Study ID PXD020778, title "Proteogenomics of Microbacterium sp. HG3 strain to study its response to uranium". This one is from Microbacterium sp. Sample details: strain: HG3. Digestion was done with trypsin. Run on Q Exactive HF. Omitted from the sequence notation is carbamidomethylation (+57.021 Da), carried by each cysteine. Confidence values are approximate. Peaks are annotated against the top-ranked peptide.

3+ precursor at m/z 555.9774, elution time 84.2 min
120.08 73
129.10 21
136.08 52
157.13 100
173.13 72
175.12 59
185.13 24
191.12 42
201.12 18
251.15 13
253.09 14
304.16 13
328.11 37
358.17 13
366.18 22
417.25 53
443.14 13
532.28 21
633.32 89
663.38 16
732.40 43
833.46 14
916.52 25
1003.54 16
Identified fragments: 157.13 a2 | 173.13 internal TV-28 | 175.12 y1 | 185.13 b2 | 201.12 internal TV | 251.15 internal HL | 253.09 internal DH | 304.16 y2 | 366.18 internal LDH | 417.25 y3 | 532.28 y4 | 633.32 y5 | 663.38 b6 | 732.40 y6 | 833.46 prec^2+ | 916.52 b9-18 | 1003.54 y9
Plausible peptides:
1) ALLDHLGITVTDLER, very strong
Modifications: none
Elemental formula: C73H124N20O24
Monoisotopic mass: 1664.9097 Da
Intensity explained: 71%
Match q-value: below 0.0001
Precursor neutral mass: 1664.910 Da
Order taken from the database: A1-L2, L3-L6, G7-T9